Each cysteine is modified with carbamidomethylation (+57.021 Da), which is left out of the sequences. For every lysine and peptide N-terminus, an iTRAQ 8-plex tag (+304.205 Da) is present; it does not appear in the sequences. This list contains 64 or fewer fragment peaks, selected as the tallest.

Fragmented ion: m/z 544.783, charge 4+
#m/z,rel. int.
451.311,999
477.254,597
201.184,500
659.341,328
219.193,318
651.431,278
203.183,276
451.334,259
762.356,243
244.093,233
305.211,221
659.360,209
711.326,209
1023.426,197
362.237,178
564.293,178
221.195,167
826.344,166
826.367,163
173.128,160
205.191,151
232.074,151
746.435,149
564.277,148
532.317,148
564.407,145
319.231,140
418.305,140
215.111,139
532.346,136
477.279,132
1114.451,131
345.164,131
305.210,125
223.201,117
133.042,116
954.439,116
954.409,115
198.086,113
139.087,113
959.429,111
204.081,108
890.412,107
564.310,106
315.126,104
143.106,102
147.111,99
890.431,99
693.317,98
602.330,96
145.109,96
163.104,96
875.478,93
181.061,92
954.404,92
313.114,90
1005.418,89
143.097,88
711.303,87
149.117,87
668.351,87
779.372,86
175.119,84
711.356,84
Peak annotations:
immonium C(cam)	133.042
whole tag	305.211
b1	362.237
y1	451.311
b2	477.254
b3	564.293
y2	564.407
y3	651.431
b4-H2O	693.317
b4	711.326
b5-CH4SO	762.356
b5	826.367
b6-CH4SO	890.412
b6	954.409
b7	1114.451
Assignment: GDSM[+15.9949]DQCALVQSIK
How sure: 99%
Modified residues: oxidation on M4; Explained intensity: 35%; Taxon: Felis catus; Measured neutral mass: 2175.103 Da; Residues the ladder does not order: A8-Q11

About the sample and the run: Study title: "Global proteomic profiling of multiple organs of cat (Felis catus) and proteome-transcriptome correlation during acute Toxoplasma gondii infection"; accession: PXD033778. The sample was prepared from Felis catus. The sample: time: 7 days post-infection. The enzyme used for digestion was trypsin. Acquired on TripleTOF 5600.